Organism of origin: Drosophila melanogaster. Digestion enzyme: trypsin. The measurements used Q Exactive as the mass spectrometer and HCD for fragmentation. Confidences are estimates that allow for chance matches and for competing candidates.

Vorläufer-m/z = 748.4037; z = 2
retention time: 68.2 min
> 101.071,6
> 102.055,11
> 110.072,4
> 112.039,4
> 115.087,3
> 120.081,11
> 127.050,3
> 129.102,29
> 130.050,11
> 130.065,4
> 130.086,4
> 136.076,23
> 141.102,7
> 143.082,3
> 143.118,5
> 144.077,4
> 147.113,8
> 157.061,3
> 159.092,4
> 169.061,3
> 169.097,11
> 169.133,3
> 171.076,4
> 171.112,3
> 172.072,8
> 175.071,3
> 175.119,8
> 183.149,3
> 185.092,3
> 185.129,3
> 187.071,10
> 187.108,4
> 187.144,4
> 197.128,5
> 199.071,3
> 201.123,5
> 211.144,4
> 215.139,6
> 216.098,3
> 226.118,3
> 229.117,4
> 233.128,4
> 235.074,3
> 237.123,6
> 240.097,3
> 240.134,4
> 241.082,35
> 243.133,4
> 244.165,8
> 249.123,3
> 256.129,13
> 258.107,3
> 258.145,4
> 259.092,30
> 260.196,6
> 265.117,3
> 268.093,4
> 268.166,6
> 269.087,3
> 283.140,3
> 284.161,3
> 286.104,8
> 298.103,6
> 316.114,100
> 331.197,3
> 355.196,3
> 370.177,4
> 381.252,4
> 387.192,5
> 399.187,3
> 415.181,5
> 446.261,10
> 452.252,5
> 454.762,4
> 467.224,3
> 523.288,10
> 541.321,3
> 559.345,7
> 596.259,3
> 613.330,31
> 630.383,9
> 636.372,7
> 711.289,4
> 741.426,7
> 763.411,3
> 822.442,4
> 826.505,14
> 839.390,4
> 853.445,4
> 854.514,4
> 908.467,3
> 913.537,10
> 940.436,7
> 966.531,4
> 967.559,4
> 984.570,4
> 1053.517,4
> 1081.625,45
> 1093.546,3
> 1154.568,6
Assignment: (+42.01)-SEGVPASPVAIGEIK
ID confidence: 0.50
Runners-up: (+42.01)-SEGVPASPVAIGELK, probability 0.50
These differ only by I and L, which have the same mass.
Measured neutral mass: 1494.793 Da
Fragment ions, assuming the first:
ion	m/z
b(3)	316.114
y(11)	1081.625
b(2)-18	241.082
b(2)	259.092
y(1)-18	129.102
y(8)	826.505
int PAS	256.129
int PA	169.097
b(1)	130.050
a(1)	102.055
int PASPVA	523.288
y(9)	913.537
y(4)	446.261
int EG	187.071
y(6)	630.383
y(1)	147.113
int PA-28	141.102
y(5)	559.345
int VPA	268.166
int EI-28	215.139
y(2)	260.196
b(3)-18	298.103
int VA-28	143.118
int VP	197.128
int PASPV	452.252
b(4)	415.181
y(1)-17	130.086
int EI	243.133
int PVAI	381.252
y(10)	984.570
int VP-28	169.133
y(11)^2+	541.321
int EG-18	169.061
int AI	185.129
int VPAS	355.196
int VA	171.112
int SPV	284.161
int SP	185.092